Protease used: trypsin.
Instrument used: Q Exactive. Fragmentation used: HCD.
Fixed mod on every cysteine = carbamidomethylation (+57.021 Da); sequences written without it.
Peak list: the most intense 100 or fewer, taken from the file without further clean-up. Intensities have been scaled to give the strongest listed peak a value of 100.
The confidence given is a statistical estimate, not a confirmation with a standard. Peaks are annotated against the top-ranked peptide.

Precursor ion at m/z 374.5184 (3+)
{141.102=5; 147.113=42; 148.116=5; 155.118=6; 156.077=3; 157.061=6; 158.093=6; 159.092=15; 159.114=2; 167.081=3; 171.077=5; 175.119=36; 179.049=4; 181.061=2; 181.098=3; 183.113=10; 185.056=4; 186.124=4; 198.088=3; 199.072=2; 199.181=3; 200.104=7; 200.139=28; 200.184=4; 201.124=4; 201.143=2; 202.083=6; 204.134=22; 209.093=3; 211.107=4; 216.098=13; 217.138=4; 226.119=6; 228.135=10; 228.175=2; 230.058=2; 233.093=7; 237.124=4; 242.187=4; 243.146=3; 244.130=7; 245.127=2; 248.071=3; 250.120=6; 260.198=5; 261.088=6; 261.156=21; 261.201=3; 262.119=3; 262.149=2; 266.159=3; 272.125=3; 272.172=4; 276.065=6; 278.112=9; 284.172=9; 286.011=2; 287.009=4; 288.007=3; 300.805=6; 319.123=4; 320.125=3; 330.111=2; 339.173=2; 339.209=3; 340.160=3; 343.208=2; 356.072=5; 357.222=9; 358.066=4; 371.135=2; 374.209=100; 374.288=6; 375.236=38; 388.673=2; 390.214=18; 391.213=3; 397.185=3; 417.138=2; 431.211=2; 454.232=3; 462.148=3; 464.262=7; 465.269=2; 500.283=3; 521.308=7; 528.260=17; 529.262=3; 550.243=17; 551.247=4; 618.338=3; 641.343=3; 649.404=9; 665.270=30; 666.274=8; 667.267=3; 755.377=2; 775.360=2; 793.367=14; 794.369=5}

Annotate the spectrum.
* 147.113 = y1 +K
* 204.134 = y2 +G
* 390.214 = y3 +W
* 550.243 = y4 +C
* 665.270 = y5 +N[Deamidated]
* 793.367 = y6 +K
* 397.185 = y6++
* 216.098 = b2 +TN
* 186.124 = y2-H2O
* 388.673 = y6-NH3++
* 198.088 = b2-H2O
* 199.072 = b2-NH3
* 159.092 = immonium W
* 148.116 = y1 13C
* 391.213 = y3 13C
* 551.247 = y4 13C
* 666.274 = y5 13C
* 794.369 = y6 13C

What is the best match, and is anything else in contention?
- TNIKN[Deamidated]CWGK | confident

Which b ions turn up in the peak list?
b2.

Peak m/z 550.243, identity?
m/z 550.243 corresponds to y4, i.e. the last 4 residues (CWGK), charge 1+.

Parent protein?
Hemoglobin subunit alpha-1/2 (Hba1, P01946), residues 9 to 17 (not unique: other genes encoding it, 4).